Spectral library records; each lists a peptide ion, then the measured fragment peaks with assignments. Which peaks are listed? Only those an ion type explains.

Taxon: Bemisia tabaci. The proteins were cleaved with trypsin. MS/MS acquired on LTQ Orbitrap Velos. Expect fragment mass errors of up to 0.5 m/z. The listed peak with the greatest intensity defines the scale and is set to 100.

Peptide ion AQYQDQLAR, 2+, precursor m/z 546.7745
175.1 : 3 (y(1));
183.1 : 6 (b(2)-NH3);
200.2 : 19 (b(2));
246.2 : 8 (y(2));
363.4 : 9 (b(3));
447.5 : 20 (y(7)^2);
487.3 : 9 (y(4));
491.2 : 5 (b(4));
511.3 : 7 (y(8)^2);
537.5 : 9 (precursor-H2O^2);
602.3 : 23 (y(5));
603.3 : 4 (y(5) iso1);
606.2 : 7 (b(5));
730.4 : 27 (y(6));
731.4 : 7 (y(6) iso1);
734.3 : 4 (b(6));
830.3 : 3 (b(7)-NH3);
847.3 : 8 (b(7));
893.4 : 100 (y(7));
894.3 : 28 (y(7) iso1);
918.4 : 7 (b(8))
Probability: 99%

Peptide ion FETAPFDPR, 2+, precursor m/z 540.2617
175.1 : 2 (y(1));
249.2 : 8 (a(2));
272.3 : 68 (y(2));
277.3 : 22 (b(2));
316.5 : 3 (y(5)^2);
378.4 : 10 (b(3));
379.5 : 1 (b(3) iso1);
421.4 : 3 (a(4));
431.3 : 29 (b(4)-H2O);
432.3 : 4 (b(4)-H2O iso1);
449.3 : 28 (b(4));
450.3 : 3 (b(4) iso1);
531.3 : 100 (precursor-H2O^2);
631.3 : 80 (y(5));
632.3 : 17 (y(5) iso1);
702.3 : 17 (y(6));
703.4 : 3 (y(6) iso1);
790.3 : 26 (b(7)-H2O);
791.3 : 10 (b(7)-H2O iso1);
803.3 : 55 (y(7));
804.4 : 15 (y(7) iso1);
808.3 : 56 (b(7));
809.3 : 16 (b(7) iso1)
Probability: 99%

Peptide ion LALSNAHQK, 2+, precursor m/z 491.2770
157.1 : 5 (a(2));
185.1 : 12 (b(2));
257.2 : 3 (y(2)-H2O);
258.2 : 6 (y(2)-NH3);
275.3 : 8 (y(2));
399.6 : 100 (y(7)^2);
435.0 : 42 (y(8)^2);
482.6 : 43 (precursor-H2O^2);
483.3 : 15 (y(4));
580.3 : 3 (y(5)-NH3);
597.3 : 17 (y(5));
598.3 : 5 (y(5) iso1);
666.2 : 3 (y(6)-H2O);
667.3 : 5 (y(6)-NH3);
679.3 : 3 (a(7));
684.3 : 56 (y(6));
685.3 : 14 (y(6) iso1);
707.4 : 18 (b(7));
708.3 : 5 (b(7) iso1);
779.4 : 4 (y(7)-H2O);
780.4 : 7 (y(7)-NH3);
797.3 : 44 (y(7));
798.3 : 14 (y(7) iso1);
835.3 : 9 (b(8));
836.3 : 4 (b(8) iso1);
868.5 : 4 (y(8))
Probability: 99%